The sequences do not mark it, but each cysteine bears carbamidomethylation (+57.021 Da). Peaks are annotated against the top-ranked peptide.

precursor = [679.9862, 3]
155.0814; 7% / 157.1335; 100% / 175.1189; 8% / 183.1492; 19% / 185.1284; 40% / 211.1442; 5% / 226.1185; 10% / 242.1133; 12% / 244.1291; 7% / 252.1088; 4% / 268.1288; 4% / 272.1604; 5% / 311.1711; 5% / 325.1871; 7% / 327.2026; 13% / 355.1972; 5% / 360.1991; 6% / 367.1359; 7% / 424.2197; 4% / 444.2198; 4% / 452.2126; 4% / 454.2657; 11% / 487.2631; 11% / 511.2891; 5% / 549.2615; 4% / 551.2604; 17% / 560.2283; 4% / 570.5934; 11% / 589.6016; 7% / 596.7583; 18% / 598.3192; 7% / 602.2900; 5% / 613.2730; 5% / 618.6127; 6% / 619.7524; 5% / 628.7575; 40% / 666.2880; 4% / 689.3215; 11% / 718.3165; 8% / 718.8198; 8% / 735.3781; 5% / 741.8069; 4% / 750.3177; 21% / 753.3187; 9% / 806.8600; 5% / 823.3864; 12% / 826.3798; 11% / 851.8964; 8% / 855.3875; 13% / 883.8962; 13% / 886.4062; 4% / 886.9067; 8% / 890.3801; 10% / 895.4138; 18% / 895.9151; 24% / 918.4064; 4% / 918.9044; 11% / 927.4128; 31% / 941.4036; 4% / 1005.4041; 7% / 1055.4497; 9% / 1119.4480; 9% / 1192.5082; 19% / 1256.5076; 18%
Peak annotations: no assignments
Assignment: none found
Precursor neutral mass: 2036.937 Da

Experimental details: Conditions of this sample: organism: SEM1b microbial consortium (Ruminiclostridium thermocellum, Coprothermobacter proteolyticus, Methanothermobacter thermautotrophicus and others); material: cells from culture; medium: spruce cellulose medium; time: 23 h. Peptides were produced with trypsin as the protease. Fragmentation by HCD; spectra measured on Q Exactive.